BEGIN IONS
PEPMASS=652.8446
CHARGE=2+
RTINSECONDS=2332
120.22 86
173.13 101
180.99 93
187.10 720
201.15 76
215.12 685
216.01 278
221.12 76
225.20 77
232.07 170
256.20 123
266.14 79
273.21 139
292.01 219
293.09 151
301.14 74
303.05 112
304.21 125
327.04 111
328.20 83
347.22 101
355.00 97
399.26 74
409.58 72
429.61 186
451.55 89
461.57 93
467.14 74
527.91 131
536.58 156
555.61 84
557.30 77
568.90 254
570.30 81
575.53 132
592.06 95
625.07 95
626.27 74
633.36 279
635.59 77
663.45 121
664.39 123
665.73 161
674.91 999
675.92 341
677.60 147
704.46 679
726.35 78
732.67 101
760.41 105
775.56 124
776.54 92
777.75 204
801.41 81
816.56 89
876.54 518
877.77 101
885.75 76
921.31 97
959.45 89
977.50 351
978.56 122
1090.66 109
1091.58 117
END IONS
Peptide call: TLLTTAATNADGR
Confidence: high
Also possible: none in contention
PTMs: none
Elemental formula: C53H93N17O21
Theoretical neutral mass: 1303.6732 Da
Precursor mass error: +1.1 ppm
Share of listed intensity explained: 36%
Protein match: 5-hydroxyisourate hydrolase (Mchl_2064, B7KWU4)
Residues: 44-56
Protein's organism: Methylorubrum extorquens
Peak assignments: {"y2": 232.07, "y3": 347.22, "y6": 633.36, "y7": 704.46, "y8": 775.56, "y9": 876.54, "y10": 977.50, "y11": 1090.66, "b2": 215.12, "y10-H2O": 959.45, "a2": 187.10, "y10 isotope": 978.56}

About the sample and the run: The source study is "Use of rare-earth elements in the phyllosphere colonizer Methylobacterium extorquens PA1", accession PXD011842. The sample comes from Methylorubrum extorquens PA1. Sample details: strain: PA1; material: bacterial cells. For digestion, trypsin was used. These are HCD spectra acquired on Orbitrap Fusion. Fragment m/z values are accurate only to about 0.5.